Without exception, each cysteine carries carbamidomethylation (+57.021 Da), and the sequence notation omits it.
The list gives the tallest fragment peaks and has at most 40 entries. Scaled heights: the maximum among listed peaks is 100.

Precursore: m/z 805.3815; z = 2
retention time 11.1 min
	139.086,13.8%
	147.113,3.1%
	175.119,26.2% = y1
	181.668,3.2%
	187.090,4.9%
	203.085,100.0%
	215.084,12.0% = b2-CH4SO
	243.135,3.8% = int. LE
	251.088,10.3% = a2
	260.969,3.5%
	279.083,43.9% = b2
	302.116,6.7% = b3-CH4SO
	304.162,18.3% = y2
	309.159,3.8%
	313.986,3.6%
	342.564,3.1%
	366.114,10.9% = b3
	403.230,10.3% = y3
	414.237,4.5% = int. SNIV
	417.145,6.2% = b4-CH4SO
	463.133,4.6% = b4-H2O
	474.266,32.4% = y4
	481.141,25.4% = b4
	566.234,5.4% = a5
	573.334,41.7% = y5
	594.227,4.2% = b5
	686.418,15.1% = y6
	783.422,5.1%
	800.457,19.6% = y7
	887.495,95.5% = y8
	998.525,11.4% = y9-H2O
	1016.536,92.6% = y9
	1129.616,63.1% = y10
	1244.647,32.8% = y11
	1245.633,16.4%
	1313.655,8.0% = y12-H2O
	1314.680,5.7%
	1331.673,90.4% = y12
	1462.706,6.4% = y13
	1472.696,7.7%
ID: M[+15.9949]MSDLESNIVAVER [medium, 70%]; or MM[+15.9949]SDLESNIVAVER [very low, 30%]
Positional isomers that this scan does not fully resolve.
Precursor neutral mass: 1608.748 Da

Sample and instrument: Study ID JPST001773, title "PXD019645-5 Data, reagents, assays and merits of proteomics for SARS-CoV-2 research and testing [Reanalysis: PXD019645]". Proteolysis: trypsin. Recorded on Orbitrap Fusion Lumos.